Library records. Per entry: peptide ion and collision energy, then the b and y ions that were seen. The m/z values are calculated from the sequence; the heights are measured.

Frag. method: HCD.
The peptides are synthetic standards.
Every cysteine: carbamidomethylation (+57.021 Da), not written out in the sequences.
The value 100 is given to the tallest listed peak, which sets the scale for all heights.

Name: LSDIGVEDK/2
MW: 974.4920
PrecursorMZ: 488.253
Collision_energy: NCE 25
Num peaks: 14
147.113 3 y_1
201.123 56 b_2
262.140 10 y_2
316.150 40 b_3
391.182 11 y_3
429.234 6 b_4
431.711 2 y_8 2+
486.256 2 b_5
490.251 7 y_4
547.272 79 y_5
585.324 2 b_6
660.356 31 y_6
775.383 100 y_7
862.415 90 y_8

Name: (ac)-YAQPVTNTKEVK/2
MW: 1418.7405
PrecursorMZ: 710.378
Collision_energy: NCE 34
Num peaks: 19
147.113 16 y_1
246.181 20 y_2
277.118 95 b_2
375.224 5 y_3
405.177 9 b_3
410.232 3 y_7 2+
459.766 3 y_8 2+
502.230 2 b_4
503.319 9 y_4
508.293 49 y_9 2+
604.366 7 y_5
607.841 2 y_11 2+
718.409 8 y_6
819.457 26 y_7
918.525 8 y_8
1015.578 100 y_9
1143.637 1 y_10
1174.574 2 b_10
1214.674 2 y_11

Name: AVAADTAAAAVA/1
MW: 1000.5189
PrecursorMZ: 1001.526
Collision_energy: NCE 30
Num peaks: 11
171.113 4 b_2
189.123 2 y_2
242.150 17 b_3
313.187 30 b_4
428.214 19 b_5
529.262 46 b_6
600.299 78 b_7
671.336 99 b_8
742.373 100 b_9
813.410 43 b_10
912.479 3 b_11

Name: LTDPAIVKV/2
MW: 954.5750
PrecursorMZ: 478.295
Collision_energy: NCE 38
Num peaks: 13
118.086 8 y_1
215.139 32 b_2
246.181 100 y_2
313.715 23 y_6 2+
330.166 7 b_3
345.250 54 y_3
458.334 17 y_4
498.256 44 b_5
529.371 17 y_5
611.340 3 b_6
626.424 77 y_6
741.451 12 y_7
842.498 11 y_8

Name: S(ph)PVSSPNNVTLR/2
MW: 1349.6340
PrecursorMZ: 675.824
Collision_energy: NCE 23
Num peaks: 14
175.119 3 y_1
265.058 3 b_2
364.127 46 b_3
389.251 12 y_3
407.233 2 y_7 2+
450.749 4 y_8 2+
451.159 9 b_4
538.191 3 b_5
543.799 5 y_10 2+
592.325 9 y_11 2+
813.458 47 y_7
900.490 37 y_8
987.522 100 y_9
1086.590 5 y_10

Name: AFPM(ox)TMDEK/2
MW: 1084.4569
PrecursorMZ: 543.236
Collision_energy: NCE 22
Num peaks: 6
219.113 9 b_2
276.155 2 y_2
434.183 100 y_7 2+
507.717 2 y_8 2+
770.306 1 y_6
867.359 25 y_7

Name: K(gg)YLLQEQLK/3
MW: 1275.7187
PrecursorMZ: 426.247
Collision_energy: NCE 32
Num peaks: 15
136.074 16 immonium Y
147.113 19 y_1
260.150 2 b_3 2+
260.197 16 y_2
379.724 2 y_6 2+
388.255 12 y_3
406.208 38 b_2
517.298 40 y_4
519.293 100 b_3
632.377 16 b_4
645.357 52 y_5
758.441 41 y_6
760.435 4 b_5
871.525 6 y_7
1034.588 2 y_8